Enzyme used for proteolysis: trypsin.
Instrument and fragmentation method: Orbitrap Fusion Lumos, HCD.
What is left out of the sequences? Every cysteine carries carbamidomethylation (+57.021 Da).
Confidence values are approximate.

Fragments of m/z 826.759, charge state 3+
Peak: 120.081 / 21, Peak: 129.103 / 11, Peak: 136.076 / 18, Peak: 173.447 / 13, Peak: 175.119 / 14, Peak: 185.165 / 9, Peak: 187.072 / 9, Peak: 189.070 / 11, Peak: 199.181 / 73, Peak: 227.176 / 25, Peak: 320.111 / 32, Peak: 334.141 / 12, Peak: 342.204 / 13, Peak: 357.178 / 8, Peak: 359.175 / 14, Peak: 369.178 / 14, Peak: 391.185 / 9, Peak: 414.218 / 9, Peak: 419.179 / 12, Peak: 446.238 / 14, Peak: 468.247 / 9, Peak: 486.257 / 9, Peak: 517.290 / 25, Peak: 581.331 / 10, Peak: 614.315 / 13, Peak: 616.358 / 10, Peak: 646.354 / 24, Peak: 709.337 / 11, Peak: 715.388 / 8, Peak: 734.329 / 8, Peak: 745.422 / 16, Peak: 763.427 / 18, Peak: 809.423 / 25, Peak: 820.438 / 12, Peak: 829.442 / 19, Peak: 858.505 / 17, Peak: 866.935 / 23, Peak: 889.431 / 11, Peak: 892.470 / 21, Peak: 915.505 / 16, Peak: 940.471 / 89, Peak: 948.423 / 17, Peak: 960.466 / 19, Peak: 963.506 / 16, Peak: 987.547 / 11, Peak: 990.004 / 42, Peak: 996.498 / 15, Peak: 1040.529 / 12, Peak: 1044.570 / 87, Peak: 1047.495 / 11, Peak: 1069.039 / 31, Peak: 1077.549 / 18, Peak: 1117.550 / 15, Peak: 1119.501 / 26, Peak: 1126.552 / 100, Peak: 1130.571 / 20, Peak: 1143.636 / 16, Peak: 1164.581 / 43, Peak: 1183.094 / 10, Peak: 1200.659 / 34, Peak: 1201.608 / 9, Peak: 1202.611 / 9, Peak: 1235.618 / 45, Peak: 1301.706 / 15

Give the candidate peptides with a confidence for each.
LLDGTVFDSSVSRGEPATFPLNR
Chance of being right: 0.99

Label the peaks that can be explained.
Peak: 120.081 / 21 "F immonium", Peak: 129.103 / 11 "unassigned", Peak: 136.076 / 18 "unassigned", Peak: 173.447 / 13 "unassigned", Peak: 175.119 / 14 "y1", Peak: 185.165 / 9 "unassigned", Peak: 187.072 / 9 "internal-GE", Peak: 189.070 / 11 "unassigned", Peak: 199.181 / 73 "a2", Peak: 227.176 / 25 "b2", Peak: 320.111 / 32 "unassigned", Peak: 334.141 / 12 "unassigned", Peak: 342.204 / 13 "b3", Peak: 357.178 / 8 "unassigned", Peak: 359.175 / 14 "unassigned", Peak: 369.178 / 14 "unassigned", Peak: 391.185 / 9 "unassigned", Peak: 414.218 / 9 "unassigned", Peak: 419.179 / 12 "unassigned", Peak: 446.238 / 14 "unassigned", Peak: 468.247 / 9 "unassigned", Peak: 486.257 / 9 "unassigned", Peak: 517.290 / 25 "unassigned", Peak: 581.331 / 10 "b6-H2O", Peak: 614.315 / 13 "unassigned", Peak: 616.358 / 10 "unassigned", Peak: 646.354 / 24 "unassigned", Peak: 709.337 / 11 "unassigned", Peak: 715.388 / 8 "unassigned", Peak: 734.329 / 8 "unassigned", Peak: 745.422 / 16 "unassigned", Peak: 763.427 / 18 "unassigned", Peak: 809.423 / 25 "y15^2", Peak: 820.438 / 12 "unassigned", Peak: 829.442 / 19 "unassigned", Peak: 858.505 / 17 "unassigned", Peak: 866.935 / 23 "y16^2", Peak: 889.431 / 11 "unassigned", Peak: 892.470 / 21 "unassigned", Peak: 915.505 / 16 "y8", Peak: 940.471 / 89 "y17^2", Peak: 948.423 / 17 "unassigned", Peak: 960.466 / 19 "unassigned", Peak: 963.506 / 16 "unassigned", Peak: 987.547 / 11 "unassigned", Peak: 990.004 / 42 "y18^2", Peak: 996.498 / 15 "unassigned", Peak: 1040.529 / 12 "y19^2", Peak: 1044.570 / 87 "unassigned", Peak: 1047.495 / 11 "unassigned", Peak: 1069.039 / 31 "y20^2", Peak: 1077.549 / 18 "unassigned", Peak: 1117.550 / 15 "y21-H2O^2", Peak: 1119.501 / 26 "unassigned", Peak: 1126.552 / 100 "y21^2", Peak: 1130.571 / 20 "unassigned", Peak: 1143.636 / 16 "unassigned", Peak: 1164.581 / 43 "unassigned", Peak: 1183.094 / 10 "y22^2", Peak: 1200.659 / 34 "unassigned", Peak: 1201.608 / 9 "unassigned", Peak: 1202.611 / 9 "unassigned", Peak: 1235.618 / 45 "unassigned", Peak: 1301.706 / 15 "unassigned"
Likely also present: MGMVASNAEFVGWVR, charge 2, m/z 827.40; its peaks: b2 189.070, b3 320.111, b4 419.179, y4 517.290, y5 616.358, y6 763.427, y7 892.470, y8 963.506, y9 1077.549, y10 1164.581, y11 1235.618